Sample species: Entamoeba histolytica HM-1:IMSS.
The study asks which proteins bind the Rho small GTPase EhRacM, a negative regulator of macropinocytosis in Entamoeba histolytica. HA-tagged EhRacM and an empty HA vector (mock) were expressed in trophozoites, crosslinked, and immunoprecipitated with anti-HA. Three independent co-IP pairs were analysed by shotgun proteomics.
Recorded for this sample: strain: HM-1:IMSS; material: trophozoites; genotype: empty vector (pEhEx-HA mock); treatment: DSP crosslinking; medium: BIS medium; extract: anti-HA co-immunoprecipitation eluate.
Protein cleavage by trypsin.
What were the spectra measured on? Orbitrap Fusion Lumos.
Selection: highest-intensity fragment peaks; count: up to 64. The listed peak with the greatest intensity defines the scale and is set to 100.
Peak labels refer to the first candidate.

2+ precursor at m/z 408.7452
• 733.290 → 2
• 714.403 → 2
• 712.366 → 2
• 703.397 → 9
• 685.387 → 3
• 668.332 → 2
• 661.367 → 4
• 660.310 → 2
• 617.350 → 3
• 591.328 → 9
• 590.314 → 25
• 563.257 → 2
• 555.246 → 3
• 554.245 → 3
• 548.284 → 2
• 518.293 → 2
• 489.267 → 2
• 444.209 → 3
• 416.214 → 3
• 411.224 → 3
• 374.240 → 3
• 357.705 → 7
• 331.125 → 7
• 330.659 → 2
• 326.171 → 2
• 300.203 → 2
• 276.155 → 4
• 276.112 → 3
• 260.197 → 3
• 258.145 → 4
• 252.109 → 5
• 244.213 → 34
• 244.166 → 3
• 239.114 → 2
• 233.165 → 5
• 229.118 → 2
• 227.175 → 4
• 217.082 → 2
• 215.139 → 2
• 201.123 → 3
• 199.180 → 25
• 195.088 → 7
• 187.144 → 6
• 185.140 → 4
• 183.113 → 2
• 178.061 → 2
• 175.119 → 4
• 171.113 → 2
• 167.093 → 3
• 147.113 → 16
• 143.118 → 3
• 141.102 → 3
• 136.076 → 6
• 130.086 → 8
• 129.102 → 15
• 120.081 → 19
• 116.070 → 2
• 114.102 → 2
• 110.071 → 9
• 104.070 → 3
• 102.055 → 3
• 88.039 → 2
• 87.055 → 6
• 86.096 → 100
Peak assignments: y1 +K = 147.113, y2 +I = 260.197, y3 +N = 374.240, y4 +D = 489.267, y5 +T = 590.314, y6 +L = 703.397, b2 +LL = 227.175, y1-18 = 129.102, y1-17 = 130.086, y6-18 = 685.387, a2 = 199.180, int(LT-28) = 187.144, int(LT) = 215.139, int(TD) = 217.082, int(TDN) = 331.125, int(LTDN) = 444.209, imm. L/I = 86.096, imm. N = 87.055, imm. D = 88.039
ID: LLTDNIK [0.99]
Modifications: none
Precursor mass error: +0.7 ppm
Matched intensity: 56%
Measured neutral mass: 815.476 Da
Residues whose order the peaks leave open: none